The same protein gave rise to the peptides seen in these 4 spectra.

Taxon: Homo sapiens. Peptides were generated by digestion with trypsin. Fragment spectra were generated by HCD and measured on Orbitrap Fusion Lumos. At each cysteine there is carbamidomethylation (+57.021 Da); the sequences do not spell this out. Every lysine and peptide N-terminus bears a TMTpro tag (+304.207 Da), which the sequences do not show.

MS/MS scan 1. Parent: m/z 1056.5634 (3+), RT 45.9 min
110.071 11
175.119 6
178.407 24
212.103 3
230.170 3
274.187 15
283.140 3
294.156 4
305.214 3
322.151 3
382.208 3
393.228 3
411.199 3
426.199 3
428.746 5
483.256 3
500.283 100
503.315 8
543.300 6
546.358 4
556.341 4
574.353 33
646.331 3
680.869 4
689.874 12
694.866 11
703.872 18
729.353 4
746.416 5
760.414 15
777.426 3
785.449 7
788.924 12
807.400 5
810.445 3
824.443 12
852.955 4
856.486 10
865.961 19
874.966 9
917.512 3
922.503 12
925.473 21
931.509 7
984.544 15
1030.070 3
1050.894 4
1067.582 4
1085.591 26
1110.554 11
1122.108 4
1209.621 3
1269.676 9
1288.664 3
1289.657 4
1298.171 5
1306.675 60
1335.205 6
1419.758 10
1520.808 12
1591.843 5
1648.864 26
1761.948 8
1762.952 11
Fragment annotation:
immonium H: 110.071
y1: 175.119
int. PN: 212.103
y2: 274.187
int. APN: 283.140
whole tag: 305.214
int. PSH: 322.151
int. PVGQ: 382.208
int. PNAQ: 411.199
int. PVGGD: 426.199
y4-NH3: 483.256
y4: 500.283
b2: 503.315
a3: 546.358
b3-H2O: 556.341
b3: 574.353
b11-H2O 2+: 694.866
b11 2+: 703.872
y7: 729.353
b12 2+: 760.414
b5: 785.449
b13 2+: 788.924
b14 2+: 824.443
b6: 856.486
b15-H2O 2+: 865.961
b15 2+: 874.966
b16-H2O 2+: 922.503
y9: 925.473
b16 2+: 931.509
b7: 984.544
precursor-NH3 3+: 1050.894
b8-H2O: 1067.582
b8: 1085.591
y11: 1110.554
b20 2+: 1122.108
y12: 1209.621
b10: 1269.676
y13-H2O: 1288.664
y13-NH3: 1289.657
y13: 1306.675
y14: 1419.758
y15: 1520.808
y16: 1591.843
y17: 1648.864
y18: 1761.948
y18 M+1: 1762.952
Putative peptide: PTAPNAQTPSHLGATLPVGQPVGGDPEVR - high, 99%

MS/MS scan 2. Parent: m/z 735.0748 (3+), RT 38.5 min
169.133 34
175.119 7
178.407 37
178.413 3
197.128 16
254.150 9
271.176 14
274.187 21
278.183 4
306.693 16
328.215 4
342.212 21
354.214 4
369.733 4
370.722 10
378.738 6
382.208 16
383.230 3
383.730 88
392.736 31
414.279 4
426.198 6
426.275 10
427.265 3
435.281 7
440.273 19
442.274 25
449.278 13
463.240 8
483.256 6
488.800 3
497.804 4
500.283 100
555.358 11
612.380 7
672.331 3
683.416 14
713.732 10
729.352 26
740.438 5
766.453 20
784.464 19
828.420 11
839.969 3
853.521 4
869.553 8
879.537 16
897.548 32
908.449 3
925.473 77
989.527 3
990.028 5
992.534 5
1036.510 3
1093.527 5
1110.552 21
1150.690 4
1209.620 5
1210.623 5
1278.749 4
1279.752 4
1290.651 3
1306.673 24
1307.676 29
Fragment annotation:
int. PV-CO: 169.133
y1: 175.119
int. PV: 197.128
int. PVG: 254.150
y2: 274.187
b2 2+: 278.183
b3 2+: 306.693
b4 2+: 342.212
int. PVGQ: 382.208
int. ATLP: 383.230
b5-H2O 2+: 383.730
b5 2+: 392.736
a1: 414.279
int. PVGGD: 426.198
b6-H2O 2+: 440.273
b1: 442.274
b6 2+: 449.278
y9 2+: 463.240
y4-NH3: 483.256
b7-H2O 2+: 488.800
b7 2+: 497.804
y4: 500.283
b2: 555.358
b3: 612.380
y6: 672.331
b4: 683.416
y7: 729.352
b13 2+: 766.453
b5: 784.464
y8: 828.420
a6: 869.553
b6-H2O: 879.537
b6: 897.548
y9-NH3: 908.449
y9: 925.473
y10-NH3: 1036.510
y11-NH3: 1093.527
y11: 1110.552
b9: 1150.690
y12: 1209.620
y12 M+1: 1210.623
b10: 1278.749
b10 M+1: 1279.752
y13: 1306.673
y13 M+1: 1307.676
Putative peptide: HLGATLPVGQPVGGDPEVR - high, 99%

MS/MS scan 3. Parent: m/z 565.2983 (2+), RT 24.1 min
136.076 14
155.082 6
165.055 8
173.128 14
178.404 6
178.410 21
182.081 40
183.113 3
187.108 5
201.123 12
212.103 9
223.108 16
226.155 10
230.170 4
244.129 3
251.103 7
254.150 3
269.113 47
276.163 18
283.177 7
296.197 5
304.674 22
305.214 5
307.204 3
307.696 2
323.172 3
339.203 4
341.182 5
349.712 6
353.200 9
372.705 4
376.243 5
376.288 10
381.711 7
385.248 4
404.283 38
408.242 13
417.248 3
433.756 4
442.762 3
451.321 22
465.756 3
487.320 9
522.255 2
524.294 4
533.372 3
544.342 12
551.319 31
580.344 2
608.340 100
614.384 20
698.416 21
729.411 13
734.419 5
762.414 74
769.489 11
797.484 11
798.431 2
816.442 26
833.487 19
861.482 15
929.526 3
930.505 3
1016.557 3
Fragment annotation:
immonium Y: 136.076
int. GP: 155.082
y1: 182.081
int. VS: 187.108
int. GPG: 212.103
int. GVS: 244.129
y2-H2O: 251.103
int. PGV: 254.150
y2: 269.113
whole tag: 305.214
int. PGVS: 341.182
a1: 376.288
b1: 404.283
b2-CH4SO: 487.320
y5: 522.255
b3-CH4SO: 544.342
b2: 551.319
a3: 580.344
b3: 608.340
b5-CH4SO: 698.416
a5: 734.419
b5: 762.414
b6-CH4SO: 797.484
a6: 833.487
b6: 861.482
b7-H2O: 930.505
Putative peptide: VM(+15.99)GPGVSY - high, 99%

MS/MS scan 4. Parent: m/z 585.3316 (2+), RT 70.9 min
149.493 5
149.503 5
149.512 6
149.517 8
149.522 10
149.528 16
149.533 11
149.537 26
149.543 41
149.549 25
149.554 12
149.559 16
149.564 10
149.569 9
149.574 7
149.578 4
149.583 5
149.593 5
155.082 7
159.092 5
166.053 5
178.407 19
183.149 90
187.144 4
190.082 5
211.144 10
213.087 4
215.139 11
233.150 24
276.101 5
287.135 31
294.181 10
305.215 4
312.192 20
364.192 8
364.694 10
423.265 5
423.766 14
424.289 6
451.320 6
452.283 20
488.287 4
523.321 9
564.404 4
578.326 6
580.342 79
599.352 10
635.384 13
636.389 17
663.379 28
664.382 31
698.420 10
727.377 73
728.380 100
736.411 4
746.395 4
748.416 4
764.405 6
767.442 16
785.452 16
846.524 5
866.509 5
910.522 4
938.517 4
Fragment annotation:
y2-H2O: 215.139
y2: 233.150
int. AGM(+15.99): 276.101
int. PIT-H2O: 294.181
whole tag: 305.215
int. PIT: 312.192
a1: 424.289
b1: 452.283
b2: 523.321
b3: 580.342
b4-CH4SO: 663.379
b4: 727.377
Putative peptide: FAGM(+15.99)PITL - high, 98%

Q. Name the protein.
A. SHC-transforming protein 1 (SHC1, P29353).

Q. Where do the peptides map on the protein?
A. VMGPGVSY (155-162), FAGMPITL (227-234), PTAPNAQTPSHLGATLPVGQPVGGDPEVR (379-407), HLGATLPVGQPVGGDPEVR (389-407).

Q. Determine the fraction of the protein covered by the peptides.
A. Covered residues: 45/583 (8%).